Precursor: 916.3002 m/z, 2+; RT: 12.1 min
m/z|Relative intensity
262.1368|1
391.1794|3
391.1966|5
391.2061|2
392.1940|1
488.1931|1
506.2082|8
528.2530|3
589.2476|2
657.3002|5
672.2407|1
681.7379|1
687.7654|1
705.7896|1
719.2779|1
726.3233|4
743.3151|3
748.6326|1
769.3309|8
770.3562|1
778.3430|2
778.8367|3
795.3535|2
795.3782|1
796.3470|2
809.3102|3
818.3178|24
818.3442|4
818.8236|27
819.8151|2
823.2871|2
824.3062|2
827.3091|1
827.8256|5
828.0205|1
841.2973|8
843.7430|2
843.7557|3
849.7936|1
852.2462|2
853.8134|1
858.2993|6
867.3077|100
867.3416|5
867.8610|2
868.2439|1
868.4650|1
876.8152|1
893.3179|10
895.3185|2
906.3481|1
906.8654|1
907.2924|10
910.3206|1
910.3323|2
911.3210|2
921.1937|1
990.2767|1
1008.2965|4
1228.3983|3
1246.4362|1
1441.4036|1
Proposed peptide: KFDHES(ph)S(ph)PGT(ph)DEDK, 99%
Modified residues: phosphorylation on S6, phosphorylation on S7 and phosphorylation on T10
Chemical formula: C66H101N18O37P3
Calculated monoisotopic mass: 1830.5788 Da
Precursor mass error: +3.9 ppm
Bonds covered: 9 of 13
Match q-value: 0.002
Protein match: Peptidyl-prolyl cis-trans isomerase G (PPIG, Q13427)
Species: Homo sapiens
Neutral mass: 1830.586 Da
Residues whose order the peaks leave open: F2-D3, P8-T10, D13-K14
Fragment assignments:
y2: 262.1368
y3: 391.1794
b3: 391.1966
y4-18: 488.1931
y4: 506.2082
b4: 528.2530
y5-98: 589.2476
b5: 657.3002
b6-98: 726.3233
y7-98: 743.3151
y7-18: 823.2871
b6: 824.3062
y7: 841.2973
y13-17^2+: 843.7430
y13^2+: 852.2462
precursor-98^2+: 867.3077
b7-98: 893.3179
precursor-18^2+: 907.2924
y8-98: 910.3206
y8-18: 990.2767
y8: 1008.2965
b10-98: 1228.3983
b11: 1441.4036

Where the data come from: Material from Homo sapiens was analysed. Sample conditions: strain: HEK293T; material: cell lysate; extract: TiO2 phosphopeptide enrichment. Digestion of the proteins employed trypsin.